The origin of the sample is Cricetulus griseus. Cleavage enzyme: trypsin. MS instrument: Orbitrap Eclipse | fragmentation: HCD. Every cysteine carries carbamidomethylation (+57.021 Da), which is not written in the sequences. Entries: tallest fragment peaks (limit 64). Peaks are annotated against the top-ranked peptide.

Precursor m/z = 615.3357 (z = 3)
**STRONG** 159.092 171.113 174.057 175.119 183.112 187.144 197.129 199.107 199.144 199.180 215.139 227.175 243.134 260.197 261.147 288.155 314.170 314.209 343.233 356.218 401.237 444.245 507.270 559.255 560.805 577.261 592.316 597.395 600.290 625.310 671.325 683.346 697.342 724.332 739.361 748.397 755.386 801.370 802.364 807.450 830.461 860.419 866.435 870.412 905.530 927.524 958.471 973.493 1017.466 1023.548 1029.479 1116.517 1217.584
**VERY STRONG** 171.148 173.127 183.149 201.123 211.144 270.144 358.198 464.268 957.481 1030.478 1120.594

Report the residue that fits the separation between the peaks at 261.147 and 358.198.
The observed gap, 97.051, agrees with the residue mass of proline (P), 97.053.

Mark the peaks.
261.147 is y2+, 358.198 is y3+, 860.419 is y7+, 957.481 is y8+, 1217.584 is y10+, 201.123 is b2+, 288.155 is b3+, 401.237 is b4+, 243.134 is y2-H2O+, 600.290 is y10-H2O++, 183.112 is b2-H2O+, 270.144 is b3-H2O+, 173.127 is a2+, 314.209 is SLI internal, 697.342 is PHHVEP internal

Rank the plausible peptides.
{"LSSLIILM[+15.9949]PHHVEPLE": "very strong, 99%"}